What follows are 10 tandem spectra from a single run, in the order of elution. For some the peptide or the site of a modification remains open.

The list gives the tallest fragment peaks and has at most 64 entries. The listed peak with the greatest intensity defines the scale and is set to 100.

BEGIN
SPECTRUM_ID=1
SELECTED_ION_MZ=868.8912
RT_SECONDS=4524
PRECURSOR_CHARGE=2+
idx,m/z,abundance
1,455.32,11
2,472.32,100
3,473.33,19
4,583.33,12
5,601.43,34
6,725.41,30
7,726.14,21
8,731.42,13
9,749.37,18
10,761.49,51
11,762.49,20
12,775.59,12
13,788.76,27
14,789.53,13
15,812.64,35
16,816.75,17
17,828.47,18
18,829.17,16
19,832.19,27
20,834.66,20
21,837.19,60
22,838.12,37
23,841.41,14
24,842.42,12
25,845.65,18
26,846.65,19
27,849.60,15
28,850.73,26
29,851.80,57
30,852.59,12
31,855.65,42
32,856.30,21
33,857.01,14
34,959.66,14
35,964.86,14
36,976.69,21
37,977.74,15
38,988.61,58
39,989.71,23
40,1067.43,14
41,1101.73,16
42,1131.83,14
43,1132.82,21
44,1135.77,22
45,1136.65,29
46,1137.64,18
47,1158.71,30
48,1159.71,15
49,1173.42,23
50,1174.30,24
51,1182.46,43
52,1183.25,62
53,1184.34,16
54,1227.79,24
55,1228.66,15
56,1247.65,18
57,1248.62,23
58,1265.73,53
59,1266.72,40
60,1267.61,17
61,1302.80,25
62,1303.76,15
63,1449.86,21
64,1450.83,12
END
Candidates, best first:
* LC(pam)M(ox)GSGLNLC(cam)EPNNK - 90%
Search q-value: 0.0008 | Measured neutral mass: 1735.768 Da
Peak annotations: 455.32 -> y4-17; 472.32 -> y4; 473.33 -> y4 M+1; 601.43 -> y5; 725.41 -> y13^2; 731.42 -> b7-18; 749.37 -> b7; 761.49 -> y6; 762.49 -> y6 M+1; 812.64 -> y14^2; 959.66 -> b9-17; 976.69 -> b9; 977.74 -> b9 M+1; 988.61 -> y8; 989.71 -> y8 M+1; 1101.73 -> y9; 1136.65 -> b10; 1137.64 -> b10 M+1; 1158.71 -> y10; 1159.71 -> y10 M+1; 1247.65 -> b11-18; 1248.62 -> b11-17; 1265.73 -> b11; 1266.72 -> b11 M+1; 1302.80 -> y12; 1303.76 -> y12 M+1; 1449.86 -> y13; 1450.83 -> y13 M+1

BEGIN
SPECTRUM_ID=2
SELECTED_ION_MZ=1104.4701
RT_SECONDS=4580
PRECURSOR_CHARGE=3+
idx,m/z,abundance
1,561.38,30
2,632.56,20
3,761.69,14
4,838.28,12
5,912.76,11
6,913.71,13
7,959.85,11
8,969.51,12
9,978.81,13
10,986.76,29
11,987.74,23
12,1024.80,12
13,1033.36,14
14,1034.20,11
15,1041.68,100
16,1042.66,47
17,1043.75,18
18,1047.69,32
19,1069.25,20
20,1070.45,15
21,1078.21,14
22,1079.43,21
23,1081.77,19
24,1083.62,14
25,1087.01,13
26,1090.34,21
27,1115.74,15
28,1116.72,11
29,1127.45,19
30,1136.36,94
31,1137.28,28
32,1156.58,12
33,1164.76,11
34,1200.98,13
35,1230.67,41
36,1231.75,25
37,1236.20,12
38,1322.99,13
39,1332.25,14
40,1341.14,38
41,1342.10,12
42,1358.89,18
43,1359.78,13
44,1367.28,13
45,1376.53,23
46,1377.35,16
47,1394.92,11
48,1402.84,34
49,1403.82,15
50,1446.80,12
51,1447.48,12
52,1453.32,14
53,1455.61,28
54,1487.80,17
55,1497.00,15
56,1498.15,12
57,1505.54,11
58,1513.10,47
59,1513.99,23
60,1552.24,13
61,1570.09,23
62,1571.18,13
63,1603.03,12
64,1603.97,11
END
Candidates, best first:
* TAM(ox)STPHVAEPAENEQDEQDEN(-nh3)GAEASADLR - 70%
Measured neutral mass: 3310.388 Da
Peak annotations: 561.38 -> y5; 632.56 -> y6; 761.69 -> y7; 986.76 -> y10; 1041.68 -> b10 or b19^2; 1090.34 -> b20-18^2; 1115.74 -> y11; 1116.72 -> y11 M+1; 1136.36 -> y21^2; 1200.98 -> y22^2; 1230.67 -> y12; 1231.75 -> y12 M+1; 1236.20 -> y23^2; 1358.89 -> y13; 1359.78 -> y13 M+1; 1367.28 -> b26-18^2; 1376.53 -> b26^2; 1402.84 -> y26^2; 1453.32 -> y27^2; 1487.80 -> y14; 1497.00 -> y28^2; 1513.10 -> b29^2; 1603.03 -> y15; 1603.97 -> y15 M+1

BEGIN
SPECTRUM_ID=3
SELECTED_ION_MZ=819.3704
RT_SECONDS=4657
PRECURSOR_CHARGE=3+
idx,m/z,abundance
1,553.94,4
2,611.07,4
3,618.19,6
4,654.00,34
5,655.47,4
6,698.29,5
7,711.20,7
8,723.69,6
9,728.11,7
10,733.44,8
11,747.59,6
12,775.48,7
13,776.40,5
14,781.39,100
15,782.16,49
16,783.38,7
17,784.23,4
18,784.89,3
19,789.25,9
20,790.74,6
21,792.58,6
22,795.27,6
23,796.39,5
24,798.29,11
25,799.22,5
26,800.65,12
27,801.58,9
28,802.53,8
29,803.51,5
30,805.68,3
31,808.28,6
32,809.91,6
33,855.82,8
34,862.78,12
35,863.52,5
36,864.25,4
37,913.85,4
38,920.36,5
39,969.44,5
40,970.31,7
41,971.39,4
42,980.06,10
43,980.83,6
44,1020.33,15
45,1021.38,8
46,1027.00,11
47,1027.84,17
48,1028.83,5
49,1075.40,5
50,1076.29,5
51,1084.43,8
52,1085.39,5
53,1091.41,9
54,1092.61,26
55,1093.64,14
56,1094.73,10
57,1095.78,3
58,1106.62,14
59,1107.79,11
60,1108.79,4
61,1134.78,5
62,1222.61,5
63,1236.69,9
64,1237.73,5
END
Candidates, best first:
* DC(cam)KDVDEC(pam)SLKPSIC(cam)GTAVC(cam)K - 85%
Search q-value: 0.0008 | Measured neutral mass: 2455.089 Da
Peak annotations: 711.20 -> y13^2; 733.44 -> b6; 781.39 -> y20^3; 789.25 -> y14-18^2; 798.29 -> y14^2; 862.78 -> y15^2; 1027.00 -> y18^2; 1091.41 -> y19^2; 1092.61 -> y10; 1093.64 -> y10 M+1; 1106.62 -> b9-17; 1107.79 -> b9-17 M+1; 1236.69 -> b10; 1237.73 -> b10 M+1

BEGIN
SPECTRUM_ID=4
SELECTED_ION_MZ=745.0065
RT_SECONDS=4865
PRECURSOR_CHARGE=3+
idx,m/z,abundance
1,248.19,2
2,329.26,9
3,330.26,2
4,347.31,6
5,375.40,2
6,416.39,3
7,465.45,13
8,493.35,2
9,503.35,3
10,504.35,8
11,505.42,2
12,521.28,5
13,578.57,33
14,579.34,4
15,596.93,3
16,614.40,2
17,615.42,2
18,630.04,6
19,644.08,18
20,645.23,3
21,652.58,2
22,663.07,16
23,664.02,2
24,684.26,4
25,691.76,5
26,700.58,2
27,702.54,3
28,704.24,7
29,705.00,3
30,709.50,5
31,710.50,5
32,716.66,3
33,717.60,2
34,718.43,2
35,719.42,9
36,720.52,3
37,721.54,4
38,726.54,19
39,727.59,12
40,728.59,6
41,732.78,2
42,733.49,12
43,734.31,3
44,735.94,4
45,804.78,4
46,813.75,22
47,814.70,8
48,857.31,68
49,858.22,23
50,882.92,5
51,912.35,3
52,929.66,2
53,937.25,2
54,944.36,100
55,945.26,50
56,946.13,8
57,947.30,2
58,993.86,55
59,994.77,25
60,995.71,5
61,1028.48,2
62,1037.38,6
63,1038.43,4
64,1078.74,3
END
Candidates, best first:
* C(cam)SVC(pam)SEPIMPEPGRDETVR - 75%
Measured neutral mass: 2231.998 Da
Peak annotations: 248.19 -> b2; 329.26 -> b3-18; 347.31 -> b3; 465.45 -> y8^2; 504.35 -> y4; 505.42 -> y4 M+1; 521.28 -> b4; 578.57 -> y10^2; 644.08 -> y11^2 or b11-18^2; 663.07 -> y17^3; 700.58 -> y12^2; 719.42 -> b6-18; 720.52 -> b6-18 M+1; 813.75 -> y14^2; 857.31 -> y15^2; 944.36 -> y16^2; 993.86 -> y17^2

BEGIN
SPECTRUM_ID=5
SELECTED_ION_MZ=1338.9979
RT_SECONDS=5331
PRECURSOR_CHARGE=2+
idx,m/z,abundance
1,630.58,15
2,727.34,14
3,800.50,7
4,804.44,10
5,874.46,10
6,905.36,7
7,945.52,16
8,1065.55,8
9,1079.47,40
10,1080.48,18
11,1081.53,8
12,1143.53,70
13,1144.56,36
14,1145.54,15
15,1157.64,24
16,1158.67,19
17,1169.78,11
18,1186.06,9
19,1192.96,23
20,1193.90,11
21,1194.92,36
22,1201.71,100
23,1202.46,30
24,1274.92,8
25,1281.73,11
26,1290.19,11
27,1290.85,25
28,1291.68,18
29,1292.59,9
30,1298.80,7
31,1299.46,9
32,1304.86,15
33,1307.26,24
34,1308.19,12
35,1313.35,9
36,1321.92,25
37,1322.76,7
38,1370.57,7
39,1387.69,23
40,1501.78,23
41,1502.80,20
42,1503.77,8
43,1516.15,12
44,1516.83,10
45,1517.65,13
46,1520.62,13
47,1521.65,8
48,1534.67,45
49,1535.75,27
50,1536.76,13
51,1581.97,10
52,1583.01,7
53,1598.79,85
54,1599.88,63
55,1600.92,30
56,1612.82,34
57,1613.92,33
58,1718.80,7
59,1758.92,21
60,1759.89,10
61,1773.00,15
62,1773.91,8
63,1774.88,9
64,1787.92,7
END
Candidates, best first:
* DC(cam)PQEC(pam)DC(cam)PPNFPTAM(ox)YC(cam)DNR - 85%
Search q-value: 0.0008 | Measured neutral mass: 2675.981 Da
Peak annotations: 727.34 -> y5; 804.44 -> b6; 874.46 -> y6; 945.52 -> y7; 1079.47 -> b8; 1080.48 -> b8 M+1; 1143.53 -> y9; 1144.56 -> y9 M+1; 1201.71 -> y19^2; 1281.73 -> y20^2; 1370.57 -> b11-17; 1387.69 -> b11 or y11-17; 1501.78 -> y12; 1502.80 -> y12 M+1; 1517.65 -> b12-17; 1534.67 -> b12; 1535.75 -> b12 M+1; 1598.79 -> y13; 1599.88 -> y13 M+1; 1758.92 -> y14; 1759.89 -> y14 M+1

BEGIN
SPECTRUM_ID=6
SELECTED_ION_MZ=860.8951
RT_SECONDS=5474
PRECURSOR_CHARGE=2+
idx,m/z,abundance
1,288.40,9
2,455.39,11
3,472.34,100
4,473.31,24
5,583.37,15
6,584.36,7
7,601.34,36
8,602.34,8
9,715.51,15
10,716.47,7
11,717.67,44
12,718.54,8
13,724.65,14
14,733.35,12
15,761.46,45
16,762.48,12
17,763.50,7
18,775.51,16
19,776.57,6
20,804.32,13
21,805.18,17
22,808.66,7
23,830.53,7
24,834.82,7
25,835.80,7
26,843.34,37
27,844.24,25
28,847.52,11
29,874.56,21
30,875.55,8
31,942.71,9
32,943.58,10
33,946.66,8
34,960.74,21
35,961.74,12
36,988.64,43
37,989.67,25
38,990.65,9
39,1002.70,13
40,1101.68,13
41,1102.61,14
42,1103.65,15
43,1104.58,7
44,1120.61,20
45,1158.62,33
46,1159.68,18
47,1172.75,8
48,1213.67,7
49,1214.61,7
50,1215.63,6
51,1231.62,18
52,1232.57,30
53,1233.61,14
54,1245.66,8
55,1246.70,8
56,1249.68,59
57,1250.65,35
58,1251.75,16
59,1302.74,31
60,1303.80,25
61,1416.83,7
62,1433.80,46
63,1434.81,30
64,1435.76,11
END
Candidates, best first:
* LC(pam)MGSGLNLC(cam)EPNNK - 90%
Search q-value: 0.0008 | Measured neutral mass: 1719.776 Da
Peak annotations: 288.40 -> b2; 455.39 -> y4-17; 472.34 -> y4; 473.31 -> y4 M+1; 583.37 -> y5-18; 601.34 -> y5; 715.51 -> b7-18; 717.67 -> y13^2; 733.35 -> b7; 761.46 -> y6; 762.48 -> y6 M+1; 830.53 -> b8-17; 847.52 -> b8; 874.56 -> y7; 875.55 -> y7 M+1; 943.58 -> b9-17; 988.64 -> y8; 989.67 -> y8 M+1; 1101.68 -> y9; 1102.61 -> b10-18; 1103.65 -> b10-17; 1104.58 -> b10-17 M+1; 1120.61 -> b10; 1158.62 -> y10; 1159.68 -> y10 M+1; 1231.62 -> b11-18; 1232.57 -> b11-17; 1233.61 -> b11-17 M+1; 1245.66 -> y11; 1249.68 -> b11; 1250.65 -> b11 M+1; 1302.74 -> y12; 1303.80 -> y12 M+1; 1416.83 -> y13-17; 1433.80 -> y13; 1434.81 -> y13 M+1

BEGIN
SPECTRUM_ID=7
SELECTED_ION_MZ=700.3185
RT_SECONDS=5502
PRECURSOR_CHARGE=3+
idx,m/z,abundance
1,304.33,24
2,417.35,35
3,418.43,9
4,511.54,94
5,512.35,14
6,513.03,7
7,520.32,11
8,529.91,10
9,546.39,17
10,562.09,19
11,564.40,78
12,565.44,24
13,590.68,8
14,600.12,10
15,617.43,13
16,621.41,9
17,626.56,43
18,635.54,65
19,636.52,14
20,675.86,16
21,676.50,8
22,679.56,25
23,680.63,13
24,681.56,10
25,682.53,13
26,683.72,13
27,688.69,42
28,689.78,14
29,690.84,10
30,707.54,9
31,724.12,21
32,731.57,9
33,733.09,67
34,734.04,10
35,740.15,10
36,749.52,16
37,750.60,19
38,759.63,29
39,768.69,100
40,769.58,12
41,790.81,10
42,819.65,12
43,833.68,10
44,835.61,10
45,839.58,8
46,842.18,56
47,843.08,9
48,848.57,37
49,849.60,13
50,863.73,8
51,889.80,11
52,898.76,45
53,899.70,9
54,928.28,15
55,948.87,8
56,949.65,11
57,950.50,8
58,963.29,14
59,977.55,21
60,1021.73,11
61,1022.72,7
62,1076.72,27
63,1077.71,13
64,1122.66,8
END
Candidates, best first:
* TTTTN(deam)TQVEGDDEAAFLER - 75%
* TTTTNTQ(deam)VEGDDEAAFLER - 15%
Measured neutral mass: 2097.934 Da
Peak annotations for the leading candidate: 304.33 -> y2 or b3; 417.35 -> y3; 418.43 -> y3 M+1; 520.32 -> b5; 562.09 -> y10^2; 564.40 -> y4; 565.44 -> y4 M+1; 617.43 -> y11-18^2 or y5-18; 621.41 -> b6; 626.56 -> y11^2; 635.54 -> y5; 636.52 -> y5 M+1; 688.69 -> b13-18^2; 724.12 -> b14-18^2; 733.09 -> b14^2; 740.15 -> y13^2; 749.52 -> b7; 759.63 -> b15-18^2; 768.69 -> b15^2; 790.81 -> y14^2; 835.61 -> y7; 842.18 -> b16^2; 848.57 -> b8; 849.60 -> b8 M+1; 898.76 -> y16^2 or b17^2; 948.87 -> y17^2; 963.29 -> b18^2; 977.55 -> b9; 1122.66 -> y10

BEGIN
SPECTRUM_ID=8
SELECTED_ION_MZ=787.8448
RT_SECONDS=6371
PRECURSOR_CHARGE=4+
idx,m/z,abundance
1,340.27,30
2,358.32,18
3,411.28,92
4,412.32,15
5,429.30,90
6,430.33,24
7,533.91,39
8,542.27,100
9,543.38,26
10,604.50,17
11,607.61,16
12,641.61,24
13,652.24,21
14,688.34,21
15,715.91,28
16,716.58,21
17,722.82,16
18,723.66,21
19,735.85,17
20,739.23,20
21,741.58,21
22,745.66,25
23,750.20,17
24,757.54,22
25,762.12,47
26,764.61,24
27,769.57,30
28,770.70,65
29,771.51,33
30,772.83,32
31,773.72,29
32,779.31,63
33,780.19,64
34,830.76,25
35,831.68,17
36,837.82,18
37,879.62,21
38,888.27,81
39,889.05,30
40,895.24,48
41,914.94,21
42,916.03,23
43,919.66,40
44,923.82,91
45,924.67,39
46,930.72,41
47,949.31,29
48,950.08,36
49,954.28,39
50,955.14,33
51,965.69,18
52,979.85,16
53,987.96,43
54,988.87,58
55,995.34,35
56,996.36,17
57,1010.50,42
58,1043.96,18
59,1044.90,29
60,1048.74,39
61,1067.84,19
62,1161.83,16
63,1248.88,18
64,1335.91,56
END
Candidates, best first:
* C(cam)E(me)DC(cam)GKPLSIEADDNGC(cam)FPLDGHVLC(cam)R - 25%
* C(cam)ED(me)C(cam)GKPLSIEADDNGC(cam)FPLDGHVLC(cam)R - 20%
* C(cam)EDC(cam)GK(me)PLSIEADDNGC(cam)FPLDGHVLC(cam)R - 15%
* C(cam)EDC(cam)GKPLSIE(me)ADDNGC(cam)FPLDGHVLC(cam)R - 10%
Measured neutral mass: 3147.350 Da
Peak annotations for the leading candidate: 533.91 -> y9^2; 607.61 -> y10^2; 652.24 -> b11^2; 715.91 -> y12^2; 741.58 -> y6; 745.66 -> b13^2; 772.83 -> y13^2; 830.76 -> y14^2; 888.27 -> b16^2 or y15^2; 923.82 -> y16^2; 949.31 -> y25^3; 987.96 -> y17^2; 1044.90 -> y18^2

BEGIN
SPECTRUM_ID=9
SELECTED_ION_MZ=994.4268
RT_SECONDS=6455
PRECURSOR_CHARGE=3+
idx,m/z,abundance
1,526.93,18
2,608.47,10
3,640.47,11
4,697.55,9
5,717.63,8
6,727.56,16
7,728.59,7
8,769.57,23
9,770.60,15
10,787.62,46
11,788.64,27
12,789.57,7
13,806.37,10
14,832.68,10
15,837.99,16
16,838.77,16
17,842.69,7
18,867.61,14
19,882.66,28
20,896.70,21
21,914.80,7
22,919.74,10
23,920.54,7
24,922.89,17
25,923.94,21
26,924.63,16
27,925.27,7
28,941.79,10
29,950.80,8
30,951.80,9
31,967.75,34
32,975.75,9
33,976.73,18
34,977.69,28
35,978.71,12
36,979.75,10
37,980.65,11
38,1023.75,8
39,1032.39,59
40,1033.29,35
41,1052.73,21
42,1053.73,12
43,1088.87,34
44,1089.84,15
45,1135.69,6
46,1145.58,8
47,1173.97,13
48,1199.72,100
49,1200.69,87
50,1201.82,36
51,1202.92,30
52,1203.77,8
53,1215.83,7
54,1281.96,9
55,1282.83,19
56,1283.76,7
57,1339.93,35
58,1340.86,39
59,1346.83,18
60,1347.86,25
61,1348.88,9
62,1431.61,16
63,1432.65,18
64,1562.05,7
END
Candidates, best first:
* C(cam)E(me)DC(cam)GGLLSEGDNQGC(cam)YPLDGHILC(cam)K - 50%
* C(cam)ED(me)C(cam)GGLLSEGDNQGC(cam)YPLDGHILC(cam)K - 40%
Measured neutral mass: 2980.259 Da
Peak annotations for the leading candidate: 526.93 -> y9^2; 608.47 -> y10^2; 727.56 -> y6; 728.59 -> y6 M+1; 806.37 -> b7; 837.99 -> y14^2; 914.80 -> y16-18^2; 923.94 -> y16^2; 1032.39 -> y18^2; 1052.73 -> y9; 1053.73 -> y9 M+1; 1088.87 -> y19^2; 1135.69 -> b10; 1173.97 -> y21^2; 1281.96 -> y23^2 or b23^2; 1339.93 -> y24^2; 1432.65 -> y12

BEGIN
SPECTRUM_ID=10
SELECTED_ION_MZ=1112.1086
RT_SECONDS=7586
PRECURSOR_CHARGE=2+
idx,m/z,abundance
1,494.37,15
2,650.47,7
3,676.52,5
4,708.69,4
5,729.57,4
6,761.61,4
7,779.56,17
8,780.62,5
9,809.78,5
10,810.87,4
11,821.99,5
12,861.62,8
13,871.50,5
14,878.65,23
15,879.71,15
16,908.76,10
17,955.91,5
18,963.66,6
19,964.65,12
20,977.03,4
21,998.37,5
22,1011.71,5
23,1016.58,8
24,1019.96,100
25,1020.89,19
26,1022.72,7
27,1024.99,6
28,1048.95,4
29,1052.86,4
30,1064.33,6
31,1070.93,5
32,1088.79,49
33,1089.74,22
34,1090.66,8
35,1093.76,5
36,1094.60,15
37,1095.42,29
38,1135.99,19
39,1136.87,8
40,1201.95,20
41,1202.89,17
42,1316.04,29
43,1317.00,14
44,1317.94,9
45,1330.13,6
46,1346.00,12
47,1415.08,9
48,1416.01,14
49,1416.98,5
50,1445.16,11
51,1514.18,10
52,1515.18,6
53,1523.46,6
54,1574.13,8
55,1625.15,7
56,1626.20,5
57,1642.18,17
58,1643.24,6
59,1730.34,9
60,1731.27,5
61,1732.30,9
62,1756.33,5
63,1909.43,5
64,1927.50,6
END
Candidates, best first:
* GQPSVLQVVNLPIVERPVC(triox)K - 85%
Measured neutral mass: 2222.203 Da
Peak annotations: 494.37 -> y4; 650.47 -> y5; 761.61 -> y6-18; 779.56 -> y6; 780.62 -> y6 M+1; 809.78 -> b8; 861.62 -> y7-17; 878.65 -> y7; 879.71 -> y7 M+1; 908.76 -> b9; 1019.96 -> y18^2; 1022.72 -> b10; 1070.93 -> y9-18; 1088.79 -> y9; 1089.74 -> y9 M+1; 1135.99 -> b11; 1136.87 -> b11 M+1; 1201.95 -> y10; 1202.89 -> y10 M+1; 1316.04 -> y11; 1317.00 -> y11 M+1; 1346.00 -> b13; 1415.08 -> y12; 1445.16 -> b14; 1514.18 -> y13; 1515.18 -> y13 M+1; 1574.13 -> b15; 1625.15 -> y14-17; 1626.20 -> y14-17 M+1; 1642.18 -> y14; 1643.24 -> y14 M+1; 1730.34 -> b16; 1731.27 -> b16 M+1; 1909.43 -> b18-17

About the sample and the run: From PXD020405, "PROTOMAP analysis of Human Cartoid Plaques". Organism(s): Homo sapiens. Sample details: material: carotid atherosclerotic plaque tissue; clinical group: carotid atherosclerosis; method: SDS-PAGE in-gel tryptic digest, label-free LC-MS/MS; fraction: gel band 7. Proteolysis was carried out with trypsin. Fragmented using CID. Low-resolution MS/MS; allow 0.5 m/z on fragment masses.